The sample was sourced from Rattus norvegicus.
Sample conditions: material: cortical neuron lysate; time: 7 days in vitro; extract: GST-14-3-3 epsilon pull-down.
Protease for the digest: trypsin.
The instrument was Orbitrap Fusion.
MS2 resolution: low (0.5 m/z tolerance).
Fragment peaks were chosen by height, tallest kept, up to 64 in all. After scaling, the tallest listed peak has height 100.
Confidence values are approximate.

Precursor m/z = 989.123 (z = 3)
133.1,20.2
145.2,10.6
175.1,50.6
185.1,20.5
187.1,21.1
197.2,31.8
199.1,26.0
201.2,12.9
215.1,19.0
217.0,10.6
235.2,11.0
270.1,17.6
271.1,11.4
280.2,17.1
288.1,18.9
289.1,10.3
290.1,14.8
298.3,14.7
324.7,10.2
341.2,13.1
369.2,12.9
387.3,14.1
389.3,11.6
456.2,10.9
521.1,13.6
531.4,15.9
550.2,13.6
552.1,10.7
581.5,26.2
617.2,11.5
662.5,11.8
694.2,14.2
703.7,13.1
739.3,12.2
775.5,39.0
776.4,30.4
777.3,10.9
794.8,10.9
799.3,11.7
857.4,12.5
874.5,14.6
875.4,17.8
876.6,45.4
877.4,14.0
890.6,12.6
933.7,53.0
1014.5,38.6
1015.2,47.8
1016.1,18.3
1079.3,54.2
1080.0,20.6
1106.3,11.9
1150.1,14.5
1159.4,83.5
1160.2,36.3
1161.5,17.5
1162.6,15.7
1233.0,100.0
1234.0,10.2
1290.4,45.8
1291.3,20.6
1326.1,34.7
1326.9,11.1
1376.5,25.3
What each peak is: 175.1 -> y1 +R, 531.4 -> y4 +GWI, 775.5 -> y6 +ML, 890.6 -> y7 +D, 581.5 -> y9 2+ +RD, 739.3 -> y12 2+ +AED, 876.6 -> y14 2+ +FQ, 1014.5 -> y16 2+ +YL, 1079.3 -> y17 2+ +E, 1159.4 -> y18 2+ +C(cam), 1233.0 -> y19 2+ +F, 1290.4 -> y20 2+ +D, 1326.1 -> y21 2+ +A, 1376.5 -> y22 2+ +T, 215.1 -> b2 +LT, 387.3 -> b4 +TA, 270.1 -> y2-H2O, 456.2 -> y3-H2O, 197.2 -> b2-H2O, 369.2 -> b4-H2O, 187.1 -> a2, 288.1 -> y2 or a3
Top candidate: LTTADFC(cam)EYLFQAEDRDDMLGWIR
Conf.: 99%
Formula: C131H193N33O42S2
Monoisotopic mass: 2964.3422 Da
Protein's organism: Rattus norvegicus
Measured neutral mass: 2964.347 Da
Stretches of unproven order: L1-T2, Y9-L10, F11-Q12, A13-D15, R16-D17, M19-L20, G21-I23